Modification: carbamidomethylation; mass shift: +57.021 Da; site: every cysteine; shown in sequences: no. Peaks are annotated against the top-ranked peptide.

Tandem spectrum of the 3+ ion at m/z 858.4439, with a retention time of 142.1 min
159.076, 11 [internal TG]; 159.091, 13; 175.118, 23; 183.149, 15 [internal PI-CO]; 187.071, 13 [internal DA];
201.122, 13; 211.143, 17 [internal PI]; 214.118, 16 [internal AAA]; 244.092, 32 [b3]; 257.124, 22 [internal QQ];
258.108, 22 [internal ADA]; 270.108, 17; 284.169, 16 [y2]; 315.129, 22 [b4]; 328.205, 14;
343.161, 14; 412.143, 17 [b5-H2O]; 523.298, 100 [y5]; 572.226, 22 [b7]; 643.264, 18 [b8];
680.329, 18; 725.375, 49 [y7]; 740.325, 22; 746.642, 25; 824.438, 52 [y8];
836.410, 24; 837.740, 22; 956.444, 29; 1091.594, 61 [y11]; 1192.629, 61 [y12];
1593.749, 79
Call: AGDADAAALANAQQLTGPIVAMPAAHK
Reliability: 90%
Modified residues: none
Chemical formula: C110H181N33O36S
Calculated mass: 2572.3068 Da
Cleavages seen: 10 of 26
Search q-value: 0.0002
Precursor neutral mass: 2572.310 Da

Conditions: Sample conditions: organism: marine phytoplankton community (marine metagenome); material: seawater particulate biomass on GFF filter; setting: coastal Antarctic surface ocean, shipboard incubation. Digestion: trypsin. Instrument for these spectra: Orbitrap Fusion.